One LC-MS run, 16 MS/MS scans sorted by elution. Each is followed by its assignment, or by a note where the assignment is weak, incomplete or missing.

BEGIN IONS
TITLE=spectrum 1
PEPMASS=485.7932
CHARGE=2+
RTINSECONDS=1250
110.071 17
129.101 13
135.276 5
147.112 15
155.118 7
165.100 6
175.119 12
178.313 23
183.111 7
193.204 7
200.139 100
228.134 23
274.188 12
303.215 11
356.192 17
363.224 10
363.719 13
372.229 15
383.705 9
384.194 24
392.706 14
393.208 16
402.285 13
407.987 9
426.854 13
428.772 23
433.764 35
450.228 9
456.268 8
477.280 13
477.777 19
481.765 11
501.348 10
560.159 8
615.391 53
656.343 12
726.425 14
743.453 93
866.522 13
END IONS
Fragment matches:
129.10  y(1)-H2O+
147.11  y(1)+
200.14  a(2)+
228.13  b(2)+
303.22  y(2)+
356.19  b(3)+
363.72  y(6)-NH3++
372.23  y(6)++
402.29  y(3)+
428.77  y(7)++
477.28  precursor-NH3++
501.35  y(4)+
615.39  y(5)+
726.43  y(6)-NH3+
743.45  y(6)+
Putative peptide: NLQNVVRK
Conf.: high
Next best: nothing close
Formula: C41H75N15O12 | Precursor mass error: -0.1 ppm | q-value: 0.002

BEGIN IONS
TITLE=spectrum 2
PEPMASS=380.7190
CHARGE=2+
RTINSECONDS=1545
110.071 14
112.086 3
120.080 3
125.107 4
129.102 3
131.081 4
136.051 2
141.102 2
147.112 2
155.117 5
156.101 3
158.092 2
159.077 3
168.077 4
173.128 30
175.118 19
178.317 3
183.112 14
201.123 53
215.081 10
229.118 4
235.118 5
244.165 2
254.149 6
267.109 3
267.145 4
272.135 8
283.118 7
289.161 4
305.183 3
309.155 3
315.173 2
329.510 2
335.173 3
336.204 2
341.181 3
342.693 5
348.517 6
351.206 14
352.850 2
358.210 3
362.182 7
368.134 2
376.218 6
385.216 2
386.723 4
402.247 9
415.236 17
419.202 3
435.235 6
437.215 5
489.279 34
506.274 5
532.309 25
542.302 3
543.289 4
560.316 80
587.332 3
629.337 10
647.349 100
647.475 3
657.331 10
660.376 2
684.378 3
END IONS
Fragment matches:
112.09  imm(R-NH3)
131.08  SA-CO internal
158.09  y(1)-NH3+
159.08  SA internal
173.13  a(2)+
175.12  y(1)+
183.11  b(2)-H2O+
201.12  b(2)+
244.17  a(3)+
254.15  b(3)-H2O+
272.14  y(2)-NH3+
289.16  y(2)+
315.17  y(6)-H2O++
341.18  b(4)-H2O+
385.22  y(3)-NH3+
402.25  y(3)+
489.28  y(4)+
542.30  y(5)-H2O+
543.29  y(5)-NH3+
560.32  y(5)+
629.34  y(6)-H2O+
647.35  y(6)+
Putative peptide: LSASLNR
Conf.: fairly high
Next best: nothing close
Formula: C31H57N11O11 | Precursor mass error: -0.6 ppm | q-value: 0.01

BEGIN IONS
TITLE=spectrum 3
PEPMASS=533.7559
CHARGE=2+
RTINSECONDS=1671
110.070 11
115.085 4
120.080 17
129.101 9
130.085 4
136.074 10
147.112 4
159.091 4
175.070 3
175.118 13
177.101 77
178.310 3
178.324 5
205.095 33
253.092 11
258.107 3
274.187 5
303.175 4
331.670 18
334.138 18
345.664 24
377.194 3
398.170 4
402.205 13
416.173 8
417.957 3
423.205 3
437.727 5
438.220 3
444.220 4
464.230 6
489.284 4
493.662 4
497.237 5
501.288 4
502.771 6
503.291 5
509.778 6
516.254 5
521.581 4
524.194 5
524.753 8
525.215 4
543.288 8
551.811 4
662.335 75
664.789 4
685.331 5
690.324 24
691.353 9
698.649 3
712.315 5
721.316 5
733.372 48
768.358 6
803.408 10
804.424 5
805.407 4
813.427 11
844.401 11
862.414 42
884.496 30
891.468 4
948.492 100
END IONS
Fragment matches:
120.08  imm(F)
129.10  y(1)-H2O+
130.09  y(1)-NH3+
147.11  y(1)+
177.10  a(2)+
205.10  b(2)+
331.67  y(6)++
334.14  b(3)+
377.19  y(3)+
423.21  y(8)-NH3++
464.23  y(4)+
524.75  precursor-H2O++
662.34  y(6)+
733.37  y(7)+
844.40  y(8)-H2O+
862.41  y(8)+
Putative peptide: GFEAPTSTEK
Conf.: fairly high
Next best: nothing close
Formula: C46H71N11O18 | Precursor mass error: -0.6 ppm | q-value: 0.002

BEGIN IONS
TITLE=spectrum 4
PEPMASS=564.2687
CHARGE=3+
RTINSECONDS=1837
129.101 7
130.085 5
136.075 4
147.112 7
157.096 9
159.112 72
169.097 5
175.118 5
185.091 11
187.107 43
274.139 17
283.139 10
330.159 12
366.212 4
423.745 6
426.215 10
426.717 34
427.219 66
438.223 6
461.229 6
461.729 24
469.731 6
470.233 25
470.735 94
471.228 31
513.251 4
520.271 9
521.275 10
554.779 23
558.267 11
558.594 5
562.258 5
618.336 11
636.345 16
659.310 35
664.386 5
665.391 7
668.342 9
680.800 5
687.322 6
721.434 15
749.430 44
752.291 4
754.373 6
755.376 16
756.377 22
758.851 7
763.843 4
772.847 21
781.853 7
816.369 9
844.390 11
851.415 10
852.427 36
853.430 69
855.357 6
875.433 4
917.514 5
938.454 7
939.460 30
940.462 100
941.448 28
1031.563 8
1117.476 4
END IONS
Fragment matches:
129.10  y(1)-H2O+
130.09  y(1)-NH3+
147.11  y(1)+
157.10  y(3)-H2O++
438.22  y(7)++
558.27  precursor-H2O+++
558.59  precursor-NH3+++
680.80  b(11)++
687.32  b(6)+
758.85  y(13)-H2O++
763.84  b(13)-H2O++
772.85  b(13)++
816.37  b(7)+
875.43  y(7)+
1117.48  b(9)+
Putative peptide: RWEASGEWDRSPSK
Conf.: low
Next best: nothing close
Further peaks fit a co-eluting peptide: TRPPPSLPANPSQGDR, 3+, precursor 563.96. Ions: y(1)+ 175.12, y(5)+ 562.26, b(6)+ 636.35, y(6)+ 659.31, b(7)+ 749.43, y(8)+ 844.39, y(9)+ 941.45, b(10)+ 1031.56

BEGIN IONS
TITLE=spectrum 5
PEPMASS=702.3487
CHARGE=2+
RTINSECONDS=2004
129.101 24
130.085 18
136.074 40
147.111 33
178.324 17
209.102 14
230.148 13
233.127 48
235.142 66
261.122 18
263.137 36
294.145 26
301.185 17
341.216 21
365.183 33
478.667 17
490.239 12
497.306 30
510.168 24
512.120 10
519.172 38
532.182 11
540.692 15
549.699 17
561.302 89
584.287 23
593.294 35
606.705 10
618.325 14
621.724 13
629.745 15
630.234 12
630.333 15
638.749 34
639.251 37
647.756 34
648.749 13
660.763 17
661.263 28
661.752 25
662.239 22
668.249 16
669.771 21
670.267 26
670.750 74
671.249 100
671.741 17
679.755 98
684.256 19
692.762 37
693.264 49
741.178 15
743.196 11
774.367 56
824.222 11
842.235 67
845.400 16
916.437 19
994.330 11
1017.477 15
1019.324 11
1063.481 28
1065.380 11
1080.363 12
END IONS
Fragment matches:
584.29  y(13)-H2O++
593.29  y(13)++
630.33  b(7)+
774.37  y(8)+
845.40  y(9)+
916.44  y(10)+
1017.48  y(11)+
Putative peptide: FAPATAAPDSAAASR
Conf.: medium
Next best: nothing close

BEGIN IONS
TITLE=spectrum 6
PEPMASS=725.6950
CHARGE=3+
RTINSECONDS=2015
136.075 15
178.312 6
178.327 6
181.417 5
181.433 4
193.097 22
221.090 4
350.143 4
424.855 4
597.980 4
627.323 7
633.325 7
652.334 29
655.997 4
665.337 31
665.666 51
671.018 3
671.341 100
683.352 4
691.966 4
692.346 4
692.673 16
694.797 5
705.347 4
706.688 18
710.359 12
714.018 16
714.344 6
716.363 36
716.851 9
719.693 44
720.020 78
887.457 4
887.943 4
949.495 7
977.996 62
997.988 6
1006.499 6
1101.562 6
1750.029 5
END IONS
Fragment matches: none
Putative peptide: no reliable match

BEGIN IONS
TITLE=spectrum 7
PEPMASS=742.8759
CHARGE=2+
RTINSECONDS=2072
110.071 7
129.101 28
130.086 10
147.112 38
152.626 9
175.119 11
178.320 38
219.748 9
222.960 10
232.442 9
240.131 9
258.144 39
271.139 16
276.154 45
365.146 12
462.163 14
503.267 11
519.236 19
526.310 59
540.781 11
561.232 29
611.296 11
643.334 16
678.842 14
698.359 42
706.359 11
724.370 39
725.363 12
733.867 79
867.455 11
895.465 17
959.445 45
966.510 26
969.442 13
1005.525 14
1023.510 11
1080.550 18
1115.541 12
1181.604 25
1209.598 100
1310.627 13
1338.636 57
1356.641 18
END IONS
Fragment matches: none
Putative peptide: unassigned

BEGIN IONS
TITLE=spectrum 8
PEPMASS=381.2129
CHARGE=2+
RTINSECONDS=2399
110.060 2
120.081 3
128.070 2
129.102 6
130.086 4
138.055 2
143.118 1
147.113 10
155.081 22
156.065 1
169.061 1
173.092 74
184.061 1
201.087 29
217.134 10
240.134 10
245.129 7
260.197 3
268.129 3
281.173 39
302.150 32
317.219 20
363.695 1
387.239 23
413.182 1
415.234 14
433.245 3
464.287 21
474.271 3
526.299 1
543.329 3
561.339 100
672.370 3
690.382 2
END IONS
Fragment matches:
120.08  imm(F)
129.10  y(1)-H2O+
130.09  y(1)-NH3+
147.11  y(1)+
173.09  a(2)+
201.09  b(2)+
217.13  PF-CO internal
245.13  PF internal
260.20  y(2)+
281.17  y(5)++
302.15  PFG internal
317.22  y(3)+
415.23  PFGI internal
464.29  y(4)+
561.34  y(5)+
672.37  y(6)-H2O+
690.38  y(6)+
Putative peptide: AEPFGIK
Conf.: high
Next best: nothing close
Formula: C36H56N8O10 | Precursor mass error: -0.9 ppm | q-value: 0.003

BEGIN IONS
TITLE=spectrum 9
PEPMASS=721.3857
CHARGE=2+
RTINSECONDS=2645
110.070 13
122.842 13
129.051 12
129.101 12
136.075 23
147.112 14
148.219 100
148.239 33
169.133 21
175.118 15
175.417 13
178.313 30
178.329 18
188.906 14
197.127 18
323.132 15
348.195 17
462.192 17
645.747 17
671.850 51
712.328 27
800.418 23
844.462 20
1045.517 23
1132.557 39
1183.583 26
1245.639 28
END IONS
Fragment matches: none
Putative peptide: no peptide assigned

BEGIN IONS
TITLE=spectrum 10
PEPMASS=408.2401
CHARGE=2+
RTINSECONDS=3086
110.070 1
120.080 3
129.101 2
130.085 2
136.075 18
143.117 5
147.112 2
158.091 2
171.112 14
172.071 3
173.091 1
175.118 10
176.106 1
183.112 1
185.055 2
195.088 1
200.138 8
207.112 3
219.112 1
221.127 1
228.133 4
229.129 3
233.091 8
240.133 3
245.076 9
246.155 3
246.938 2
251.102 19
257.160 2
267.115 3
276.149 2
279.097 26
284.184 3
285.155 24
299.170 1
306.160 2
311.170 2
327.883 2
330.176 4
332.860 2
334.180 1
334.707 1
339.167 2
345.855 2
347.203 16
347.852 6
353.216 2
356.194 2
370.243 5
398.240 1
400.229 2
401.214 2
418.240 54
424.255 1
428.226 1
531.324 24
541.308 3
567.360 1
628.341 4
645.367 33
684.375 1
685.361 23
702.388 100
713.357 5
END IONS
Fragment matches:
143.12  a(2)+
158.09  y(1)-NH3+
171.11  b(2)+
172.07  GN internal
175.12  y(1)+
200.14  NL-CO internal
228.13  NL internal
257.16  a(3)+
285.16  b(3)+
370.24  a(4)+
398.24  b(4)+
400.23  y(3)-H2O+
401.21  y(3)-NH3+
418.24  y(3)+
531.32  y(4)+
628.34  y(5)-NH3+
645.37  y(5)+
684.38  y(6)-H2O+
685.36  y(6)-NH3+
702.39  y(6)+
Putative peptide: LGNLKDR
Conf.: medium
Next best: nothing close

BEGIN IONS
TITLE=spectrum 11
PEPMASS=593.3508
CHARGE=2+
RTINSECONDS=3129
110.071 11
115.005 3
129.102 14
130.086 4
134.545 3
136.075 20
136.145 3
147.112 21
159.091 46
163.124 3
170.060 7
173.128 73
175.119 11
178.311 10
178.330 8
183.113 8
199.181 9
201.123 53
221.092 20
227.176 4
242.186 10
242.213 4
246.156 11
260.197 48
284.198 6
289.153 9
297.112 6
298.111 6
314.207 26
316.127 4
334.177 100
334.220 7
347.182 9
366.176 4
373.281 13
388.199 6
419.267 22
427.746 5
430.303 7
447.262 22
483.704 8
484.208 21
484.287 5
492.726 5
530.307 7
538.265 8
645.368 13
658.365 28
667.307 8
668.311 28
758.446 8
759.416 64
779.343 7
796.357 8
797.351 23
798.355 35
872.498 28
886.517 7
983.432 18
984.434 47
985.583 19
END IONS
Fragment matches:
173.13  a(2)+
175.12  y(1)+
183.11  b(2)-H2O+
201.12  b(2)+
314.21  b(3)+
427.75  y(10)-H2O++
484.29  y(11)-H2O++
530.31  y(6)+
658.37  y(8)+
759.42  y(9)+
872.50  y(10)+
985.58  y(11)+
Putative peptide: TVLITGAGAGLGR
Conf.: fairly high
Next best: nothing close
Formula: C51H92N16O16 | Precursor mass error: -0.6 ppm | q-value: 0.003

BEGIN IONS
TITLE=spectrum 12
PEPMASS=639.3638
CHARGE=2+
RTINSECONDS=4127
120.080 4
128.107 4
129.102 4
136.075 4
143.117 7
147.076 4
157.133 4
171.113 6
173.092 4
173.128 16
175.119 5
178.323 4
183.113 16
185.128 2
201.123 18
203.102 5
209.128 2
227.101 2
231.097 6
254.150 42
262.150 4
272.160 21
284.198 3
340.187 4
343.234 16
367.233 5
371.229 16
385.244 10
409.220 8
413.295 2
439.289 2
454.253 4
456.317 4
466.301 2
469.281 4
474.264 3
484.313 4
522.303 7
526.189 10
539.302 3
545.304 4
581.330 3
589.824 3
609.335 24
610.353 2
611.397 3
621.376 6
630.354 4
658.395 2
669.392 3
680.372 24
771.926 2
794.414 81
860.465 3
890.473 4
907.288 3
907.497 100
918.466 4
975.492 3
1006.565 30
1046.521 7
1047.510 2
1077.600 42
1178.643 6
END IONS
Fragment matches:
120.08  imm(F)
143.12  AV-CO internal
171.11  AV internal
173.09  TA internal
173.13  a(2)+
175.12  y(1)+
183.11  b(2)-H2O+
201.12  b(2)+
254.15  b(3)-H2O+
262.15  y(2)+
272.16  b(3)+
284.20  AVL internal
343.23  a(4)+
371.23  b(4)+
385.24  TAVL internal
409.22  y(3)+
454.25  y(8)++
456.32  a(5)+
466.30  b(5)-H2O+
484.31  b(5)+
522.30  y(4)+
539.30  y(10)++
581.33  b(6)-NH3+
589.82  y(11)++
609.34  y(5)+
630.35  precursor-H2O++
669.39  b(7)+
680.37  y(6)+
794.41  y(7)+
890.47  y(8)-NH3+
907.50  y(8)+
1006.57  y(9)+
1077.60  y(10)+
1178.64  y(11)+
Putative peptide: VTAVLNASLFSR
Conf.: fairly high
Next best: nothing close
Formula: C57H96N16O17 | Precursor mass error: -0.7 ppm | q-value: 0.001

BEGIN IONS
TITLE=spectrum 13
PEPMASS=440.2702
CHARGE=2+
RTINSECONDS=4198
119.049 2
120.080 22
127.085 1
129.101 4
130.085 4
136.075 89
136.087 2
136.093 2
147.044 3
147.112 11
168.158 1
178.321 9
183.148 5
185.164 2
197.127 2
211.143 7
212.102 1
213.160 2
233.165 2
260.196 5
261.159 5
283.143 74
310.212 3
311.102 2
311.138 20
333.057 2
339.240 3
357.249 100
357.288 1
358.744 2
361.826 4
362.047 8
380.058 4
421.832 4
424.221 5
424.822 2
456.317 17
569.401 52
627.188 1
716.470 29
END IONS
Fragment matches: none
Putative peptide: not identified

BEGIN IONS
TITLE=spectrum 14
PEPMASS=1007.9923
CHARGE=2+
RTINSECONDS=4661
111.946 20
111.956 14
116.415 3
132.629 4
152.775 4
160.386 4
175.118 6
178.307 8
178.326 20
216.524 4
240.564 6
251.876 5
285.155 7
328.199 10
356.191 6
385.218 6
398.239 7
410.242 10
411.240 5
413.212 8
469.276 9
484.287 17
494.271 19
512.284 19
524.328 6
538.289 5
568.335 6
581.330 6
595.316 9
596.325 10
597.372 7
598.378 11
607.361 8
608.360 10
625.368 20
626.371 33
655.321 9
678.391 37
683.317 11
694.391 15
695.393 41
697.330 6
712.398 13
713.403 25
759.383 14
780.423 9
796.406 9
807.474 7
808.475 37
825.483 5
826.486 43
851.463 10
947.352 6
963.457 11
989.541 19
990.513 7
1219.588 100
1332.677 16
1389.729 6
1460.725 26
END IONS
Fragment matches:
285.16  GVGA internal
655.32  a(7)+
683.32  b(7)+
759.38  y(7)+
796.41  b(8)+
1219.59  y(11)+
1332.68  y(12)+
1460.73  y(14)+
Putative peptide: VAC(nem)GVGAIPSFEPVTEGEK
Conf.: low
Next best: nothing close

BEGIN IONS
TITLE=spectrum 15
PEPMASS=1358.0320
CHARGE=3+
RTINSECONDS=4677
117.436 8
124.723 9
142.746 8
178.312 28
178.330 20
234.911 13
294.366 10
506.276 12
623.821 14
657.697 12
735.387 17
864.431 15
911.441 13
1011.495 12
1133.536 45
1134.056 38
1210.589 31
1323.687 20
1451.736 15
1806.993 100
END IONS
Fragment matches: none
Putative peptide: not identified

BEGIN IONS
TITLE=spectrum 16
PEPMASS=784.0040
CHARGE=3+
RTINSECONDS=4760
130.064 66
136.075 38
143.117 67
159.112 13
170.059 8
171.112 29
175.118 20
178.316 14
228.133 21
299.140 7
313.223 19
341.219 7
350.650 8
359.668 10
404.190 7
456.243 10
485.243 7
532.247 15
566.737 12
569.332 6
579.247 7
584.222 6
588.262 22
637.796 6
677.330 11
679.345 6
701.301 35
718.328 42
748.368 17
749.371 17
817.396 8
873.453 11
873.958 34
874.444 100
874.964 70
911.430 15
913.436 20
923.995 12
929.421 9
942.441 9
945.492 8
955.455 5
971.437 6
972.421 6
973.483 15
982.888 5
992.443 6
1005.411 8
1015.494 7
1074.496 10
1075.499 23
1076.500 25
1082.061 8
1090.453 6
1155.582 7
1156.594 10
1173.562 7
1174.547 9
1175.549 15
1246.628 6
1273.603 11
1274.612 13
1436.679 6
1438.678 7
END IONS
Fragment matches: none
Putative peptide: no peptide assigned

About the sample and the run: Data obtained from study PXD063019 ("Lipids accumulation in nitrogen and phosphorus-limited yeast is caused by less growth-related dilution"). The study's record names Yarrowia lipolytica and Rhodotorula toruloides. Recorded for this sample: strain: IFO0880; material: cells; method: label-free data-dependent acquisition, Orbitrap Fusion Lumos. The protease here was trypsin. Fragmentation used: HCD.